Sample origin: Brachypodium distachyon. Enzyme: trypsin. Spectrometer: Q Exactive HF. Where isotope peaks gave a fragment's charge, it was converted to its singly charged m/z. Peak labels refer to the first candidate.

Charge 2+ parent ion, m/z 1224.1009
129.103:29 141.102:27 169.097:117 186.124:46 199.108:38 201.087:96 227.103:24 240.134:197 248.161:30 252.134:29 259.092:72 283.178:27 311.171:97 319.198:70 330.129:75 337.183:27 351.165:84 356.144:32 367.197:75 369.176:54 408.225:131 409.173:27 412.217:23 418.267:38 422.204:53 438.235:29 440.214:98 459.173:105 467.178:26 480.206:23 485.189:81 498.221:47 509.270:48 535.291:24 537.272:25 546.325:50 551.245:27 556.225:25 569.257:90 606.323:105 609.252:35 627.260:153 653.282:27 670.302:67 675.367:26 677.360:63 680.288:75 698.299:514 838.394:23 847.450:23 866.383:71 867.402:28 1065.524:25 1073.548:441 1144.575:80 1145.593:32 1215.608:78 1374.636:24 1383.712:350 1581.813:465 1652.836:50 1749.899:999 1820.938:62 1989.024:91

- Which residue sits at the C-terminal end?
  Lysine, written K.

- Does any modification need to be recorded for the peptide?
  No.

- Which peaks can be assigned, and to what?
  248.161 y(2) +TK | 319.198 y(3) +A | 418.267 y(4) +V | 546.325 y(6) +GA | 675.367 y(7) +E | 847.450 y(9) +TA | 1073.548 y(11) +PE | 1144.575 y(12) +A | 1215.608 y(13) +A | 1383.712 y(15) +PA | 1581.813 y(17) +PT | 1652.836 y(18) +A | 1749.899 y(19) +P | 1820.938 y(20) +A | 1989.024 y(22) +PA | 201.087 b(2) +AE | 330.129 b(3) +E | 459.173 b(4) +E | 556.225 b(5) +P | 627.260 b(6) +A | 698.299 b(7) +A | 866.383 b(9) +PA | 129.103 y(1)-H2O | 609.252 b(6)-H2O | 680.288 b(7)-H2O | 670.302 a(7) | 838.394 a(9) | 141.102 PA-CO internal | 169.097 PA internal | 199.108 PT internal | 227.103 EP internal | 240.134 PAA internal | 259.092 EE internal | 311.171 AAPA internal | 356.144 EEP internal | 367.197 PAPT internal | 369.176 EPAA internal | 408.225 PAAPA internal | 438.235 PTPAA internal | 485.189 EEEP internal | 509.270 PTPAAA internal | 535.291 PAPTPA internal

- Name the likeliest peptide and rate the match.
  1. AEEEPAAPAPTPAAAPETAEGAVATK (confidence 99%)

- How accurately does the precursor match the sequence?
  The mass error is +0.4 ppm, as the calculated m/z is 1224.1005.

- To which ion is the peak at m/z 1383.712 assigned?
  What appears at m/z 1383.712 is y(15), namely the last 15 residues (PAAAPETAEGAVATK), charge 1+.

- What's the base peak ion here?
  The m/z 1749.899 peak is y(19), meaning the last 19 residues (PAPTPAAAPETAEGAVATK), charge 1+.

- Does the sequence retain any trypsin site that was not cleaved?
  None.